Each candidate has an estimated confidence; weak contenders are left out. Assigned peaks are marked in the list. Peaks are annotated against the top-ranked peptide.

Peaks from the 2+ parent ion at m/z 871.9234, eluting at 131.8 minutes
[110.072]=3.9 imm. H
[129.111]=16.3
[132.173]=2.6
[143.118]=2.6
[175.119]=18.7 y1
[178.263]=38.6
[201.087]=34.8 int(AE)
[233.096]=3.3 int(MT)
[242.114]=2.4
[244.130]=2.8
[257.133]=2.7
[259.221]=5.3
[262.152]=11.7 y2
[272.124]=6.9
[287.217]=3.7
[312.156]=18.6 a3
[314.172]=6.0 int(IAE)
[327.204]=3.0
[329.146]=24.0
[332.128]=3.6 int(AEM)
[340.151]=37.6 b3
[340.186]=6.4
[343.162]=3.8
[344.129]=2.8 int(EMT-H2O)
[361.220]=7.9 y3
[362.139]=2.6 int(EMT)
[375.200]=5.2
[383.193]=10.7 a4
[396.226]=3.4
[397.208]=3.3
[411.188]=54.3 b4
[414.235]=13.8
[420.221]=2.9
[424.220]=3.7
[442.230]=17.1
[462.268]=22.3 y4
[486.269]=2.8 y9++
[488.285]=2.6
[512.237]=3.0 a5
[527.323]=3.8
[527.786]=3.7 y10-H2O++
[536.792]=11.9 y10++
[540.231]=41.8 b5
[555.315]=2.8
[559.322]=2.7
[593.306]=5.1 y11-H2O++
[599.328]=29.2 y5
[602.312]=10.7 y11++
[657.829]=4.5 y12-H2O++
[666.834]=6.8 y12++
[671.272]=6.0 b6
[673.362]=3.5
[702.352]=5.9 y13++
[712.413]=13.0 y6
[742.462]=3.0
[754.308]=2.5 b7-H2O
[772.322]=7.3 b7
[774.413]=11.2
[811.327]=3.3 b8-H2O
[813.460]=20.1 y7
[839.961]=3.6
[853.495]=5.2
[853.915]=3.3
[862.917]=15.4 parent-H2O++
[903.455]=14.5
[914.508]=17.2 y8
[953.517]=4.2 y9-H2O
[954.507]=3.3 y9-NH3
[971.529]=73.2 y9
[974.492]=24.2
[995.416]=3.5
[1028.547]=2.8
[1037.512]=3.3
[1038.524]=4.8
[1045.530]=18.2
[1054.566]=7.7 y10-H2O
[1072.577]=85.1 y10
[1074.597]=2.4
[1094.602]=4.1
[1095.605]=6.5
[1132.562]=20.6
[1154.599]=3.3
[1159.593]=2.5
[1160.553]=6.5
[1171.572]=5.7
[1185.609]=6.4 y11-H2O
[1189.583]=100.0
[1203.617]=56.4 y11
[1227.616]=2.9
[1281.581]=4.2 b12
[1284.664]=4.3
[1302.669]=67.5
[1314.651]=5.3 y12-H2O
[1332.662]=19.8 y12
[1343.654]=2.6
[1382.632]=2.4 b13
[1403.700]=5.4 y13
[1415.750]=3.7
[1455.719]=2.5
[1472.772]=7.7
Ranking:
1. (pyro)-QDIAEMTGTTLHTVSR (confidence 0.99)
PTMs: cyclisation to pyroglutamate on the N-terminus
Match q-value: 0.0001
Observed mass: 1741.832 Da
Stretches of unproven order: Q1-I3

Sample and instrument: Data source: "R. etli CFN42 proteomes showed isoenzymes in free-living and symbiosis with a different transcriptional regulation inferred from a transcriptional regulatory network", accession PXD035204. This one is from Rhizobium etli CFN 42. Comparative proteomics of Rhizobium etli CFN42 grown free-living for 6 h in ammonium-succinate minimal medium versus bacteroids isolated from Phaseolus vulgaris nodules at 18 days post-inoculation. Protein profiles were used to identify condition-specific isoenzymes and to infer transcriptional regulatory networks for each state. The sample: strain: CFN42; material: free-living cells; setting: free-living culture; time: 6 h growth; medium: minimal medium with ammonium chloride and succinate. The digestion used trypsin. The spectra come from LTQ, and fragmentation was by HCD.